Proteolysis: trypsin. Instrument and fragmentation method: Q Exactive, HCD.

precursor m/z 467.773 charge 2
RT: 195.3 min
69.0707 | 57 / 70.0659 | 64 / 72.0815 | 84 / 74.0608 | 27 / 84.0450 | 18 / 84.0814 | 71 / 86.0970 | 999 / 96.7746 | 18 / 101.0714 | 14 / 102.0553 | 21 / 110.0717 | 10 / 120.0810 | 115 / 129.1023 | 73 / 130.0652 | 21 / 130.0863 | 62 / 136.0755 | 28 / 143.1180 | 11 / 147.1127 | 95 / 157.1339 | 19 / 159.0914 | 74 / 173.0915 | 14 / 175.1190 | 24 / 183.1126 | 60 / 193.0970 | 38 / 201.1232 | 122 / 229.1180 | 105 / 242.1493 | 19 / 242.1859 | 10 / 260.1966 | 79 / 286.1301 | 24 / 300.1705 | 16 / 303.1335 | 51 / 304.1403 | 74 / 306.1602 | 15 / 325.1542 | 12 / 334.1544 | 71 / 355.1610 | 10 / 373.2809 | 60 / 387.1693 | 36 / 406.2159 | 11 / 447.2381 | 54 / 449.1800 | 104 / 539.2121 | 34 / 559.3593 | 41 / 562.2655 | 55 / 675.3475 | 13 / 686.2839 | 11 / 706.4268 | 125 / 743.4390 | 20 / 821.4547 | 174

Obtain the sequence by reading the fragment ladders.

The precursor at m/z 467.773, charge 2+, has a neutral mass of 933.531 Da.

y fragments, read from the C-terminus, starting with one water and one proton (19.018):
y1 147.1127: +128.0949 = K
y2 260.1966: +113.0839 = L/I
y3 373.2809: +113.0843 = L/I
y4 559.3593: +186.0784 = W
y5 706.4268: +147.0675 = F
y6 821.4547: +115.0279 = D
The last y ion falls 113.08 short of MH+, which corresponds to L/I

With a proton (1.007) as the starting point, the b ladder from the N-terminus reads:
b2 229.1180: +228.1107 = a gap that may be D + L/I, or E + V, or M + P (this step gives no order)
b4 562.2655: +333.1475 = a gap that may be F + W (this step gives no order)
b5 675.3475: +113.0820 = L/I
Taking water and the last b ion from MH+ leaves 241.18 = a gap that may be K + L/I (this step gives no order)

Answer: the peptide is IDFWLLK, with calculated mass 933.532 Da. Caveat: nothing in these steps tells L from I.

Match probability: 0.99
Assignments: immonium L/I at 86.10; y6 at 821.45; y5 at 706.43; a2 at 201.12; immonium F at 120.08; b2 at 229.12; internal DFW at 449.18; y1 at 147.11; y2 at 260.20; immonium W at 159.09; y1-18 at 129.10; internal FW at 334.15; immonium K-17 at 84.08; y1-17 at 130.09; y3 at 373.28; b4 at 562.27; internal FWL at 447.24; y4 at 559.36; internal WL at 300.17; internal FW-28 at 306.16; b5 at 675.35; y2-18 at 242.19